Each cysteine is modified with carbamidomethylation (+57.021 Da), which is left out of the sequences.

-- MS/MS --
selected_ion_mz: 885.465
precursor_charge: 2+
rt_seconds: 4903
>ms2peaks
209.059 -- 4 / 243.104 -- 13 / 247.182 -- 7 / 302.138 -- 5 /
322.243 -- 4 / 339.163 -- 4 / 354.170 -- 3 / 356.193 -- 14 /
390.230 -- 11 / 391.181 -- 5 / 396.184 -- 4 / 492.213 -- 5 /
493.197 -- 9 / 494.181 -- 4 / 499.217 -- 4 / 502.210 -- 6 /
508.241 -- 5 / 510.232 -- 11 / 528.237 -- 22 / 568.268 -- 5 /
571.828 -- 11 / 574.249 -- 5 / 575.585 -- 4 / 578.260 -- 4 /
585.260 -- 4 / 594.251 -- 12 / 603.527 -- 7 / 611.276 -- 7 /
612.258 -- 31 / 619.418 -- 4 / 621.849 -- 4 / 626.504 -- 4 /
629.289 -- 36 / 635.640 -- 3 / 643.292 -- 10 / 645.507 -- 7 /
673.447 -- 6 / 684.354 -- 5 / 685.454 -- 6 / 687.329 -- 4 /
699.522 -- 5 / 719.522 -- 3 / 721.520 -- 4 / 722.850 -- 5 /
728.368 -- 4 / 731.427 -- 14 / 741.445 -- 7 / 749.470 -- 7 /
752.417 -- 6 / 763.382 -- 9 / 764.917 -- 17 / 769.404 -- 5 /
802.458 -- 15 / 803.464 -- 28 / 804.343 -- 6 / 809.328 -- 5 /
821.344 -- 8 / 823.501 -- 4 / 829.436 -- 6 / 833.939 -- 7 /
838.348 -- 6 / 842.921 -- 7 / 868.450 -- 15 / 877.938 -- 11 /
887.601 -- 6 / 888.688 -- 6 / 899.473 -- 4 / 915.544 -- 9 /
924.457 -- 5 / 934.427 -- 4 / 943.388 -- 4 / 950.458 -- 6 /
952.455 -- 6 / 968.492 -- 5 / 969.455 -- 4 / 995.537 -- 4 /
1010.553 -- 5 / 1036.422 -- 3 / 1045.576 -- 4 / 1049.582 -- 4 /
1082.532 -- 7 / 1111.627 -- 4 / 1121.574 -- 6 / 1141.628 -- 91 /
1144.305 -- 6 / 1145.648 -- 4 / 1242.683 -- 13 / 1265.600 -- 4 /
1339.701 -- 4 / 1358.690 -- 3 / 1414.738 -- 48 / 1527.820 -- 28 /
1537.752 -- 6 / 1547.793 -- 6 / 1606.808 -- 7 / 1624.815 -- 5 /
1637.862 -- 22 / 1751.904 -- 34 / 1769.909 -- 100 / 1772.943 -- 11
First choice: NQLGDTPEIADLIGSVK
ID confidence: 0.99
Formula: C76H128N20O28; Share of listed intensity explained: 52%; Backbone bonds with an ion: 8 of 16; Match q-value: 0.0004; Measured neutral mass: 1768.915 Da; Stretches of unproven order: N1-Q2, G4-D5, P7-E8, D11-I13, G14-K17
Identified fragments: y4 = 390.23; y7 = 731.43; y8 = 802.46; y9 = 915.54; y11 = 1141.63; y12 = 1242.68; y12^2+ = 621.85; y14 = 1414.74; y15 = 1527.82; b2 = 243.10; b3 = 356.19; b5 = 528.24; b6 = 629.29; y13-H2O = 1339.70; y16-H2O = 1637.86; b3-NH3 = 339.16; b4-NH3 = 396.18; b5-H2O = 510.23; b6-H2O = 611.28; b6-NH3 = 612.26; b8-NH3 = 838.35; b9-H2O = 950.46; b16-NH3 = 1606.81; precursor = 1769.91

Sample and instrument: The protease here was trypsin. Recorded on timsTOF Pro.